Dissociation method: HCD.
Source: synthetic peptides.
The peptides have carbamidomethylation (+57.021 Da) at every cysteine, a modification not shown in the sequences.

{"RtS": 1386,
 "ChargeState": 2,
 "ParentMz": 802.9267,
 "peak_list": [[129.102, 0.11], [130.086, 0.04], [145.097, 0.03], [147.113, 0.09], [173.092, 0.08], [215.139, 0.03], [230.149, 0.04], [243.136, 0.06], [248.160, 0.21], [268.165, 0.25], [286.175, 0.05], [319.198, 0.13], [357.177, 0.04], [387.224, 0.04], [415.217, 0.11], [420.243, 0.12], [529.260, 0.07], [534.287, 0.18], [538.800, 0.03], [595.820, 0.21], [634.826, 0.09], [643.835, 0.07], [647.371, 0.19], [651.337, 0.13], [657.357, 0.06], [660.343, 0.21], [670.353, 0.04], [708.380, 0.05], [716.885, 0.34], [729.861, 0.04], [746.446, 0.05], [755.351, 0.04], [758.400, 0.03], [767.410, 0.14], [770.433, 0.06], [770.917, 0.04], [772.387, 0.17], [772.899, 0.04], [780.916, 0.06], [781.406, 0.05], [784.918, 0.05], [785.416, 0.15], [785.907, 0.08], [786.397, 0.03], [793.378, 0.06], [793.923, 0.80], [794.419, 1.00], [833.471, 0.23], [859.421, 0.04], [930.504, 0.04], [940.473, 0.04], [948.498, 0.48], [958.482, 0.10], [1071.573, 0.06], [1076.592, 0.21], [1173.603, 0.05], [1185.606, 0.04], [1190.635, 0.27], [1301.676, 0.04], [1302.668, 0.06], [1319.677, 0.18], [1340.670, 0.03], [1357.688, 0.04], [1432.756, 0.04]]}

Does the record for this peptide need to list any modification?
No modification to report.

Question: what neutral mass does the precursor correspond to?
Applying (m/z − 1.00728) × 2 yields 1603.839 Da.

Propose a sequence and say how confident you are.
ATIENKDSVLNTATK, probability 0.99

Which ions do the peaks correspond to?
ion	m/z
y1-H2O	129.10
y1-NH3	130.09
a2	145.10
y1	147.11
b2	173.09
internal-TI	215.14
y2-H2O	230.15
y2	248.16
b3-H2O	268.17
b3	286.18
y3	319.20
internal-IEN	357.18
a4	387.22
b4	415.22
y4	420.24
b5	529.26
y5	534.29
y10++	538.80
y11++	595.82
b12-H2O++	634.83
b12++	643.84
y6	647.37
y12-H2O++	651.34
b6	657.36
y12++	660.34
y13++	716.89
y7	746.45
b7-NH3	755.35
y14-H2O++	758.40
y14++	767.41
b7	772.39
p-H2O++	793.92
p-NH3++	794.42
y8	833.47
b8	859.42
b9-H2O	940.47
y9	948.50
b9	958.48
b10	1071.57
y10	1076.59
y11-NH3	1173.60
b11	1185.61
y11	1190.64
y12-H2O	1301.68
y12	1319.68
b13-NH3	1340.67
b13	1357.69
y13	1432.76

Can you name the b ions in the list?
b2, b3, b4, b5, b6, b7, b8, b9, b10, b11, b12 and b13.